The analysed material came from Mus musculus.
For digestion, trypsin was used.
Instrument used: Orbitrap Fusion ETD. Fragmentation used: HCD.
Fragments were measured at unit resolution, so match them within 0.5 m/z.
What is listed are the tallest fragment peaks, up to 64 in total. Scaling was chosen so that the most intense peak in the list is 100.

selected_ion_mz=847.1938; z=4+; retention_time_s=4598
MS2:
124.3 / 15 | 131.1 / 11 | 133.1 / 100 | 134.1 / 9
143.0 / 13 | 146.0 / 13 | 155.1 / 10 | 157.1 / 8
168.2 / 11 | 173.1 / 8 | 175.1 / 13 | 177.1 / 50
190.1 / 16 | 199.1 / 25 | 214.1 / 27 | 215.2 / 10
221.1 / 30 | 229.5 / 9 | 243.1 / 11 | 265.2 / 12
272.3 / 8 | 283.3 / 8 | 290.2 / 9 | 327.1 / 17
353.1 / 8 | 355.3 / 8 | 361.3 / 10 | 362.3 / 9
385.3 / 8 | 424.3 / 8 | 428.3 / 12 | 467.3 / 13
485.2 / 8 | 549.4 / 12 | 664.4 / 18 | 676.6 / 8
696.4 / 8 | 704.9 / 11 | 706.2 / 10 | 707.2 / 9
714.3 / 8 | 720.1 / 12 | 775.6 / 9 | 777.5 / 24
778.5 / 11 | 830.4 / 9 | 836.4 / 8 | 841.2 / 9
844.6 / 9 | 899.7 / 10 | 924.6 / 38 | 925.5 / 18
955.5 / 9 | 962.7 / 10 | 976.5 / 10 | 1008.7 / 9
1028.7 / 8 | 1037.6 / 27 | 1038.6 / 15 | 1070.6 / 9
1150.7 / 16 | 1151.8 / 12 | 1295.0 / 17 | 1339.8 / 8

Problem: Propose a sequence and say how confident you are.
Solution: [Carbamyl]-VALTGLTVAEYFRDQEGQDVLLFIDNIFR
Conf.: highly likely
Lower-ranked matches: -

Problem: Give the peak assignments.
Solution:
143.0 b_1
157.1 y_1-H2O
175.1 y_1
214.1 b_2
327.1 b_3
428.3 b_4
467.3 b_5-H2O
485.2 b_5
549.4 y_4
664.4 y_5
775.6 y_13++
777.5 y_6
778.5 y_6 iso1
924.6 y_7
925.5 y_7 iso1
1037.6 y_8
1038.6 y_8 iso1
1150.7 y_9
1151.8 y_9 iso1
1295.0 y_21++

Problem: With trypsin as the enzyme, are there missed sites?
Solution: 1, on the C-terminal side of R13.

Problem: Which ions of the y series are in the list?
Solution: y1, y4, y5, y6, y7, y8, y9, y13 and y21.

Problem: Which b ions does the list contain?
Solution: b1, b2, b3, b4 and b5.